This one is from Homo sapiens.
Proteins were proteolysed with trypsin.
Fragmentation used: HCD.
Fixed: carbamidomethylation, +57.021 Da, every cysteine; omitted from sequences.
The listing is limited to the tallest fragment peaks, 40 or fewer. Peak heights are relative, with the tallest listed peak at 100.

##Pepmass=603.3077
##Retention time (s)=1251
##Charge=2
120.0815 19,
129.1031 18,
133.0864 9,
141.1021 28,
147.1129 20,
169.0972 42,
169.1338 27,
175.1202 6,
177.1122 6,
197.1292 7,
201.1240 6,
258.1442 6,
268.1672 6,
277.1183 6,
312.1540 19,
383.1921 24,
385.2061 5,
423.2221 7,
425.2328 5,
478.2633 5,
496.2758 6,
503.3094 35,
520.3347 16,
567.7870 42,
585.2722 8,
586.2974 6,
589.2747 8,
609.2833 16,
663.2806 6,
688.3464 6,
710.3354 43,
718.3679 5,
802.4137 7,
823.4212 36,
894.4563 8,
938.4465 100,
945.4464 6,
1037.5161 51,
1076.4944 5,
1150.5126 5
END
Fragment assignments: [(147.1129, "y1 +K"), (423.2221, "y3 +FE"), (609.2833, "y5 +GQ(deam)"), (710.3354, "y6 +T"), (823.4212, "y7 +I"), (938.4465, "y8 +D"), (1037.5161, "y9 +V"), (567.7870, "y10++ +P"), (169.0972, "b2 +AP"), (268.1672, "b3 +V"), (383.1921, "b4 +D"), (496.2758, "b5 +I"), (129.1031, "y1-H2O"), (258.1442, "y2-H2O"), (478.2633, "b5-H2O"), (141.1021, "a2"), (169.1338, "int. PV-CO"), (197.1292, "int. PV"), (277.1183, "int. Q(deam)F"), (312.1540, "int. PVD"), (120.0815, "immonium F")]
What it could be:
#1 APVDITGQ(deam)FEK, probability 99%
Modified residues: deamidation on Q8; Calculated monoisotopic mass: 1204.5976 Da; Error: +2.7 ppm; Protein: Cysteine--tRNA ligase, cytoplasmic (CARS1, P49589); Residues: 472-482; Organism: Homo sapiens; Precursor neutral mass: 1204.601 Da; Order not shown by the fragments: G7-Q8, F9-E10